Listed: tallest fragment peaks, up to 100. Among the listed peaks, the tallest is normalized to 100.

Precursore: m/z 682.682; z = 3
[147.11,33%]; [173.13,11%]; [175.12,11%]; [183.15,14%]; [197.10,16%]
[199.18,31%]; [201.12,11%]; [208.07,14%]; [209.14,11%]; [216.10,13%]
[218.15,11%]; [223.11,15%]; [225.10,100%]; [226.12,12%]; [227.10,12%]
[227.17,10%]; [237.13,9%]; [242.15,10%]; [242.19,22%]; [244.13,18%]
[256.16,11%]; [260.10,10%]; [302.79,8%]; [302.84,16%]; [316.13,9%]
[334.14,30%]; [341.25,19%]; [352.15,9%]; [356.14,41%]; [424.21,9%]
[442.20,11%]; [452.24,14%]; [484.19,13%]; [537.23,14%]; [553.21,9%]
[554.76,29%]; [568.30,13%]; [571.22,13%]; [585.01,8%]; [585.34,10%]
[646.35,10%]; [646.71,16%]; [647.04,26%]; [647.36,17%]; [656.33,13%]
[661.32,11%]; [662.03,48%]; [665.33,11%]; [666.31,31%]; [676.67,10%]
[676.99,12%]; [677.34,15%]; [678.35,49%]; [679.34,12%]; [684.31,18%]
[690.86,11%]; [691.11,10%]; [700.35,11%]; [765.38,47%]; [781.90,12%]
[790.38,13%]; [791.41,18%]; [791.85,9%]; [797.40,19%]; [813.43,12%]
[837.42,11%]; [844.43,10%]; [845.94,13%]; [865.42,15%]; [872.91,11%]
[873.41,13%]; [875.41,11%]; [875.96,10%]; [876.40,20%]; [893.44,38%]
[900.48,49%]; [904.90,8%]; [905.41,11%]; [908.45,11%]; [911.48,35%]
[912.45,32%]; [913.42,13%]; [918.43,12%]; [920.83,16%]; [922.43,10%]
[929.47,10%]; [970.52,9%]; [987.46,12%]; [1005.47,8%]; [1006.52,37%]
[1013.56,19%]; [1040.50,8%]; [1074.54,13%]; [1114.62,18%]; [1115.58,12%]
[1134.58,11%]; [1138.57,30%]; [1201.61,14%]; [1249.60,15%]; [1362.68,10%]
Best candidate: SHMQSIIDKLQSPESFAK (confidence 0.99)
Calculated mass: 2045.0252 Da
Share of listed intensity explained: 34%
Bond coverage: 13 of 17
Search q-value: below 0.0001
Protein match: Roquin-2 (Rc3h2, P0C090)
Organism: Mus musculus
Annotation: 147.11 -> y1 | 218.15 -> y2 | 452.24 -> y4 | 678.35 -> y6 | 765.38 -> y7 | 893.44 -> y8 | 1006.52 -> y9 | 911.48 -> y16^2+ | 225.10 -> b2 | 356.14 -> b3 | 484.19 -> b4 | 571.22 -> b5 | 684.31 -> b6 | 797.40 -> b7 | 201.12 -> y2-NH3 | 661.32 -> y6-NH3 | 876.40 -> y8-NH3 | 553.21 -> b5-H2O | 666.31 -> b6-H2O | 568.30 -> b10-H2O^2+ | 197.10 -> a2

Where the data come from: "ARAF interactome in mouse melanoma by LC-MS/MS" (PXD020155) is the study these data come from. The sample derives from Mus musculus. Sample details: strain: NRAS-mutated mouse melanoma cells; material: cultured melanoma cells; medium: HAM F-12 with 10% fetal bovine serum; extract: anti-ARAF immunoprecipitation, on-bead tryptic digest. Proteins were proteolysed with trypsin. Fragmentation by HCD; spectra measured on Q Exactive HF-X.